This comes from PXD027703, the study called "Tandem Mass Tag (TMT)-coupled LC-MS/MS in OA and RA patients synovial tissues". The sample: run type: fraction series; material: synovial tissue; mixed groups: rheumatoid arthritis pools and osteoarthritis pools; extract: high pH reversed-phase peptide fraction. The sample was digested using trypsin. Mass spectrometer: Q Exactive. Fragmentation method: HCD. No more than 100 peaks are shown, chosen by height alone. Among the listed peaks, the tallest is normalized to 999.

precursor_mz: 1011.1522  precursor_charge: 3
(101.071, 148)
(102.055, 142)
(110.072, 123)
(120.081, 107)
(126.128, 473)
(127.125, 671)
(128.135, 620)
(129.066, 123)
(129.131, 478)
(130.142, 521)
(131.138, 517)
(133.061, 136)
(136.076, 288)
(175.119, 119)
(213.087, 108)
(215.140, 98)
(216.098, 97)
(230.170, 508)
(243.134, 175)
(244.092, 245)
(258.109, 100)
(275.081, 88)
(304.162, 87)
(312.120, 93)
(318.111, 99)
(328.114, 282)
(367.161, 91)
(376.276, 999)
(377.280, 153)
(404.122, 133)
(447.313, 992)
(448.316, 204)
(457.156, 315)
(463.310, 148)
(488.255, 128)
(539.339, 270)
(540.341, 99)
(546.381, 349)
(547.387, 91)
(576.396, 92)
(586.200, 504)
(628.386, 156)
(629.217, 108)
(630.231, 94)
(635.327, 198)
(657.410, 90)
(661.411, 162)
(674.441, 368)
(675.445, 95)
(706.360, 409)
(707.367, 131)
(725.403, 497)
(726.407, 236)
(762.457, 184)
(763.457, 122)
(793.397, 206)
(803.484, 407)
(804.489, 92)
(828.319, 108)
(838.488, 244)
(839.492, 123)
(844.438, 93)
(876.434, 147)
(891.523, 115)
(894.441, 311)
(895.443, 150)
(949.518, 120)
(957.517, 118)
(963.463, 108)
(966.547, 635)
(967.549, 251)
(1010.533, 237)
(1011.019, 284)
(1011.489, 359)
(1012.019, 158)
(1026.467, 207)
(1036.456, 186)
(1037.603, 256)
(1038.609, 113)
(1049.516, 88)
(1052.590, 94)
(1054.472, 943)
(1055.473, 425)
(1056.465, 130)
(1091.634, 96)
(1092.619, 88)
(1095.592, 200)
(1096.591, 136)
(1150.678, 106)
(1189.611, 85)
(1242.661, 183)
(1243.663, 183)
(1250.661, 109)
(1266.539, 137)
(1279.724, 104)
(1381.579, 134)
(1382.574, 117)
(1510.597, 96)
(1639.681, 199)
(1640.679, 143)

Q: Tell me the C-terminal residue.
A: K (lysine).

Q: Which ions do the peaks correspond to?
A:
376.276 → y1 +K(tmt)
447.313 → y2 +A
546.381 → y3 +V
674.441 → y4 +Q
803.484 → y5 +E
966.547 → y6 +Y
1150.678 → y8 +LA
1279.724 → y9 +E
488.255 → b2 +(tmt)-EE
635.327 → b3 +F
706.360 → b4 +A
793.397 → b5 +S
894.441 → b6 +T
1054.472 → b7 +C(cam)
1266.539 → b9 +PD
1381.579 → b10 +D
1639.681 → b12 +EE
657.410 → y4-17
949.518 → y6-17
876.434 → b6-18
1036.456 → b7-18
213.087 → int(PD)
215.140 → int(EI-28)
243.134 → int(EI)
258.109 → int(EQ)
328.114 → int(PDD)
457.156 → int(PDDE)
586.200 → int(PDDEE)
101.071 → Q immonium
102.055 → E immonium
120.081 → F immonium
136.076 → Y immonium
230.170 → cleaved tag
126.128 → tag reporter
127.125 → tag reporter
128.135 → tag reporter
129.131 → tag reporter
130.142 → tag reporter
131.138 → tag reporter
377.280 → y1+i
448.316 → y2+i
547.387 → y3+i
675.445 → y4+i
707.367 → b4+i
804.489 → y5+i
895.443 → b6+i
967.549 → y6+i
1055.473 → b7+i
1382.574 → b10+i
1640.679 → b12+i

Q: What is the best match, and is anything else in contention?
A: (tmt)-EEFASTC(cam)PDDEEIELAYEQVAK(tmt) [99%]

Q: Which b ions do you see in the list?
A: b2, b3, b4, b5, b6, b7, b9, b10 and b12.